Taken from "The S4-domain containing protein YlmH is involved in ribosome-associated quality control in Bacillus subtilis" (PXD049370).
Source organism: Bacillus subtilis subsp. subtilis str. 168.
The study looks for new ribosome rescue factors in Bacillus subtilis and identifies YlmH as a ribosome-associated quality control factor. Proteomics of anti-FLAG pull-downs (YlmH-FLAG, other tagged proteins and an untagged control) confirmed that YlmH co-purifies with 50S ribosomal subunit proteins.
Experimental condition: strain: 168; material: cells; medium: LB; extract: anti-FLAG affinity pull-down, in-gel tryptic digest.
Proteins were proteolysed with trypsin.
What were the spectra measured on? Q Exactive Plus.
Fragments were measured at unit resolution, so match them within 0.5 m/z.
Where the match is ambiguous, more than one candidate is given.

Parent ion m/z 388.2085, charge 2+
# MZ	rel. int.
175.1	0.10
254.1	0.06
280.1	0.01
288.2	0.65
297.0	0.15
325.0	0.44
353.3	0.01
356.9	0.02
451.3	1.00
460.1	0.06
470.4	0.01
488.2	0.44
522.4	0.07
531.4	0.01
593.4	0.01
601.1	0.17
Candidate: (pyro)-QAAAYIR
Assignment confidence: confident, 99%
Not ruled out: -
Modifications: cyclisation to pyroglutamate on the N-terminus
Chemical formula: C35H54N10O10
Monoisotopic mass: 774.4024 Da
Mass error: +0.0 ppm
Source protein: Large ribosomal subunit protein bL17 (rplQ, P20277)
Residues whose order the peaks leave open: Q1-A3
Matched peaks: 175.1 [y1], 288.2 [y2], 451.3 [y3], 522.4 [y4], 254.1 [b3], 325.0 [b4], 488.2 [b5], 601.1 [b6], 460.1 [a5], 297.0 [y5++ or a4]